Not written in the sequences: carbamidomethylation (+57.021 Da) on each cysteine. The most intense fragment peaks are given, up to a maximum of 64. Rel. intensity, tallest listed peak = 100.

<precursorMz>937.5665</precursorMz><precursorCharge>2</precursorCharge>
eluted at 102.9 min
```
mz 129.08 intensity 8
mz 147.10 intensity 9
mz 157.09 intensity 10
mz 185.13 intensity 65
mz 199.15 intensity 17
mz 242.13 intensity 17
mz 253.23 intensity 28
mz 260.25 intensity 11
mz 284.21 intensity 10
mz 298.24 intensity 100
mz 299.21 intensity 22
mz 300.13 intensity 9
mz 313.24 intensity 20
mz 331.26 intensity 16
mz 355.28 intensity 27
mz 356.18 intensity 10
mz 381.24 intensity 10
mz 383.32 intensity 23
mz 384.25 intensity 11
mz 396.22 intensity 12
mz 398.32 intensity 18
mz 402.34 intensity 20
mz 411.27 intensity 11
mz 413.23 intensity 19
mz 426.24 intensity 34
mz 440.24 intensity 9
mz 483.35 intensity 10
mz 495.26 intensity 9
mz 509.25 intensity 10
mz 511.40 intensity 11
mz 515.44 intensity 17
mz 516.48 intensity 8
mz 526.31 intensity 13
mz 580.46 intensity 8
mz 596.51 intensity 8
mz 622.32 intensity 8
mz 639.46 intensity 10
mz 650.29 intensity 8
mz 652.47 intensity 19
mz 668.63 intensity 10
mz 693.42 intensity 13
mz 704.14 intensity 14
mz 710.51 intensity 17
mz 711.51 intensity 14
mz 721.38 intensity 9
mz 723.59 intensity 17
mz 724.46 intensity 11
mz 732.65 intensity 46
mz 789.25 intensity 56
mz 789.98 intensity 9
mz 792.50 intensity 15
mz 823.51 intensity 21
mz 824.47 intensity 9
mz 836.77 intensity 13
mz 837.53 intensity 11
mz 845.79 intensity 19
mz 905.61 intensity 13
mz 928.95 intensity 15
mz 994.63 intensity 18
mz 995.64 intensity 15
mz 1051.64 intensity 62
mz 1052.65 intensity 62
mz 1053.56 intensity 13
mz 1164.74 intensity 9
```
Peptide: IALIGAGNIGGTLAHLAALK
Probability: 0.99
Modifications: none | Formula: C85H148N24O23 | Calculated monoisotopic mass: 1873.1149 Da | Precursor mass error: +1.9 ppm | Matched intensity: 58% | Bonds covered: 15 of 19 | Measured neutral mass: 1873.118 Da
Peak labels:
b(3)	298.24
b(2)	185.13
y(11)	1051.64
y(17)++	789.25
y(16)++	732.65
a(4)	383.32
b(9)	823.51
y(3)-H2O	313.24
y(4)	402.34
y(6)	652.47
y(10)	994.63
y(5)	515.44
y(7) or y(16)-H2O++	723.59
y(2)-H2O	242.13
b(8)	710.51
y(3)	331.26
y(10) iso1	995.64
y(15)++	704.14
b(8)-NH3	693.42
y(11)++	526.31
y(2)	260.25
b(4)	411.27
a(6)	511.40
a(2)	157.09
y(14)++	668.63
y(12)	1164.74
b(9) iso1	824.47
y(1)	147.10
b(7)	596.51
y(1)-H2O	129.08
y(5) iso1	516.48

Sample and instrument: The study's record names Rhizobium sp. Leaf68 and Sphingomonas sp. Leaf257. Digestion was done with trypsin. MS/MS on Orbitrap Fusion, fragmentation by HCD. The fragment scans are low resolution (about ±0.5 m/z).